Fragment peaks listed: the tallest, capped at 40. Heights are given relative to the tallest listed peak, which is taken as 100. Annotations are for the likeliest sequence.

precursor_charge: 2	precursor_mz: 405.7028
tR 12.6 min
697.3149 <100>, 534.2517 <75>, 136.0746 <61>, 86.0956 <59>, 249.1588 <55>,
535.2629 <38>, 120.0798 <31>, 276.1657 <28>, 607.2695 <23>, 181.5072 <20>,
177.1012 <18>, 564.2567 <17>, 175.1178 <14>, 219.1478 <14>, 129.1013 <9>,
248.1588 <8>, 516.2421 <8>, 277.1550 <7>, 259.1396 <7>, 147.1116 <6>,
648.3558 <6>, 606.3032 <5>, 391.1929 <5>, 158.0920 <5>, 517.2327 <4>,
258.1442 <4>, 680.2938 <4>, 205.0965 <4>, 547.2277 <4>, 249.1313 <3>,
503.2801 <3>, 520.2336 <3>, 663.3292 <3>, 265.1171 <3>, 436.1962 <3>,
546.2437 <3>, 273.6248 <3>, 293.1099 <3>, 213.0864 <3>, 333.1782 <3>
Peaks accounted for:
ion	m/z
y1	147.1116
y5	534.2517
y6	697.3149
b2	277.1550
b3	391.1929
y1-18	129.1013
y2-18	258.1442
y5-18	516.2421
y6-17	680.2938
a2	249.1588
Imm-L/I	86.0956
Imm-Y	136.0746
Match: LYNGSEK - about even

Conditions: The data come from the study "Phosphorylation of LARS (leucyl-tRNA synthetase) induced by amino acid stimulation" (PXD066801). The specimen is from Homo sapiens. The study asks which post-translational modifications leucyl-tRNA synthetase (LARS) acquires when cells are stimulated with amino acids, linked to its lysosomal, mTORC1-activating role. FLAG-tagged LARS expressed in HEK293T cells was affinity-purified after 24 h amino acid starvation or after 1 h amino acid restimulation, and the LARS gel band was analysed for phosphorylation. Sample conditions: strain: HEK293T; material: cells; genotype: overexpression of FLAG-tagged LARS; extract: anti-FLAG affinity purification, in-gel digest of LARS band. Protein cleavage by trypsin. Acquired on Orbitrap Eclipse.